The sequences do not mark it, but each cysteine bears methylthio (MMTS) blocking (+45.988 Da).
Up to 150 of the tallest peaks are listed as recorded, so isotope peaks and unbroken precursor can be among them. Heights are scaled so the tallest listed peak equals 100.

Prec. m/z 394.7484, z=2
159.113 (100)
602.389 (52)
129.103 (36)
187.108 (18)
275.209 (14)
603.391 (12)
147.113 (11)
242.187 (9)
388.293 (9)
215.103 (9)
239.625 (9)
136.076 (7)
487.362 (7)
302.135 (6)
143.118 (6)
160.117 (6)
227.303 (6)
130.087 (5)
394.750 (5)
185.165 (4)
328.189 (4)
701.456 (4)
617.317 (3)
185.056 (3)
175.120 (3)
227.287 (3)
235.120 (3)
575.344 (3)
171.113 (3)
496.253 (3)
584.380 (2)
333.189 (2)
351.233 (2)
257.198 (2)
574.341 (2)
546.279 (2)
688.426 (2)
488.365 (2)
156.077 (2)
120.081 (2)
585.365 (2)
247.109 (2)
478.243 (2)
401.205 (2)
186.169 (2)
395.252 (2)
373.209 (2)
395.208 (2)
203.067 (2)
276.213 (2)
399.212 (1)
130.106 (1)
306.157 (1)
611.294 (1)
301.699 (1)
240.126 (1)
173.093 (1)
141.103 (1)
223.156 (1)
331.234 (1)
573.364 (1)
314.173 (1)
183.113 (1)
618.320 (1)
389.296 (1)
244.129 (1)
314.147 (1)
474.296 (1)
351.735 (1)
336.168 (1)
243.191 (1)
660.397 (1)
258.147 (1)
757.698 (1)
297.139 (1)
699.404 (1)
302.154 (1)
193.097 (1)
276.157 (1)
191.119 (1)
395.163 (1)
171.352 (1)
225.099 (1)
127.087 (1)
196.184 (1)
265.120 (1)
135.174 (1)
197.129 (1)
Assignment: SVDVLKK
Estimated probability: 99%
Mods: none | Mass error: +2.4 ppm | Explained intensity: 75% | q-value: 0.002 | Neutral mass: 787.482 Da
Peaks accounted for: 147.113 = y1+; 275.209 = y2+; 388.293 = y3+; 487.362 = y4+; 602.389 = y5+; 301.699 = y5++; 701.456 = y6+; 351.233 = y6++; 187.108 = b2+; 302.135 = b3+; 401.205 = b4+; 129.103 = y1-H2O+; 130.087 = y1-NH3+; 257.198 = y2-H2O+; 584.380 = y5-H2O+; 585.365 = y5-NH3+; 159.113 = a2+; 373.209 = a4+; 394.750 = precursor++; 215.103 = internal VD; 242.187 = internal LK; 314.173 = internal VDV; 328.189 = internal DVL; 130.106 = y1-H2O+ 13C; 160.117 = a2+ 13C; 243.191 = internal LK 13C; 276.213 = y2+ 13C; 351.735 = y6++ 13C; 389.296 = y3+ 13C; 395.252 = precursor++ 13C; 488.365 = y4+ 13C; 603.391 = y5+ 13C

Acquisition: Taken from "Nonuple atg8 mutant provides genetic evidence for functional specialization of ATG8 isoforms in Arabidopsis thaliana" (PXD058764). The sample originates from Arabidopsis thaliana. Experimental condition: strain: Col-0; material: seedlings, 7-day-old; extract: streptavidin pull-down of biotinylated proteins, on-bead trypsin digest. Protease used: trypsin. Spectra were recorded on Orbitrap Exploris 480 using HCD fragmentation.